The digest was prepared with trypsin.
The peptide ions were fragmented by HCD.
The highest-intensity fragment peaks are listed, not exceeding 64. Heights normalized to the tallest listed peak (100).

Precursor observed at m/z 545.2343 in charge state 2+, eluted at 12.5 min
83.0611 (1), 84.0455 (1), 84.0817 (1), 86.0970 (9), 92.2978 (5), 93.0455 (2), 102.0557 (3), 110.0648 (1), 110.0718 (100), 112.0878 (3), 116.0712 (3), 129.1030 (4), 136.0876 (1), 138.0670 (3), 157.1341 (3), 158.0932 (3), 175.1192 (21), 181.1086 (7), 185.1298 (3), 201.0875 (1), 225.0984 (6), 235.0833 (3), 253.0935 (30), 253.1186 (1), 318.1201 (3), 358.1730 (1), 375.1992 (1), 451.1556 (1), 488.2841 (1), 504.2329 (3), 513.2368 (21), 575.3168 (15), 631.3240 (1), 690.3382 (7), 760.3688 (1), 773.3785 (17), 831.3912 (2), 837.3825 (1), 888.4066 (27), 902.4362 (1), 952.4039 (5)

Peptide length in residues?
9 residues.

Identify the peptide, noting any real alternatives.
1. HDM[Oxidation]DSLAER (firm, 99%)

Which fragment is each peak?
175.1192: y1; 375.1992: y3; 488.2841: y4; 575.3168: y5; 690.3382: y6; 837.3825: y7; 952.4039: y8; 253.0935: b2; 158.0932: y1-NH3; 358.1730: y3-NH3; 773.3785: y7-CH4SO; 888.4066: y8-CH4SO; 235.0833: b2-H2O; 451.1556: b4-CH4SO; 225.0984: a2; 513.2368: p-CH4SO^2+; 157.1341: internal LA-CO; 185.1298: internal LA; 201.0875: internal AE; 84.0455: immonium E-H2O; 86.0970: immonium L/I; 102.0557: immonium E; 110.0718: immonium H; 112.0878: immonium R-NH3